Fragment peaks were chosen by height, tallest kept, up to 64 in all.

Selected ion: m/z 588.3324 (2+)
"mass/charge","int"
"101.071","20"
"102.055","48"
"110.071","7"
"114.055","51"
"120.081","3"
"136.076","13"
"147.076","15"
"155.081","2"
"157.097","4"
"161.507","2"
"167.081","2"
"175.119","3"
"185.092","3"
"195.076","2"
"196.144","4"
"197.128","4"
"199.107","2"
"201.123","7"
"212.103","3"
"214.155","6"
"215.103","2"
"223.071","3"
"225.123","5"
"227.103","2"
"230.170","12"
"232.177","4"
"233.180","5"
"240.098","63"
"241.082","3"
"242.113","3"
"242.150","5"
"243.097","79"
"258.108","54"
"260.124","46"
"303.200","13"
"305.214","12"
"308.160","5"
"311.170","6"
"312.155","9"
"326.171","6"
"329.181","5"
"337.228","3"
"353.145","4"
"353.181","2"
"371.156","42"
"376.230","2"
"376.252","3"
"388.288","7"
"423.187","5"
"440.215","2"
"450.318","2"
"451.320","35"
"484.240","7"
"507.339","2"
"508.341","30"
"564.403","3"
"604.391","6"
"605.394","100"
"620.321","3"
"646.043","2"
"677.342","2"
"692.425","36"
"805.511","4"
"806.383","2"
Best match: (+42.01)-AEQLSPGK(+304.21)
Match confidence: very strong
Lower-ranked matches: -
Molecular formula: C45[13C]7H87N11[15N]2O17 | Matched intensity: 75%
What each peak is: 605.39 = y3, 243.10 = b2, 240.10 = int. EQ-H2O, 258.11 = int. EQ, 114.06 = b1, 102.06 = immonium E, 371.16 = b3, 692.43 = y4, 451.32 = y1, 508.34 = y2, 101.07 = immonium Q, 305.21 = cleaved tag, 484.24 = b4, 201.12 = int. LS, 311.17 = int. QLS-H2O, 214.16 = int. QL-CO, 242.15 = int. QL, 329.18 = int. QLS, 157.10 = int. SP-CO, 353.15 = b3-H2O, 805.51 = y5, 242.11 = int. SPG, 185.09 = int. SP, 215.10 = a2, 167.08 = int. SP-H2O, 155.08 = int. PG

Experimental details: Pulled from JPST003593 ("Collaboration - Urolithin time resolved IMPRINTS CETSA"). Species: Homo sapiens. The sample: strain: HEK293; material: cells; fraction: 2. The proteins had been digested by trypsin. Acquired on Q Exactive with HCD.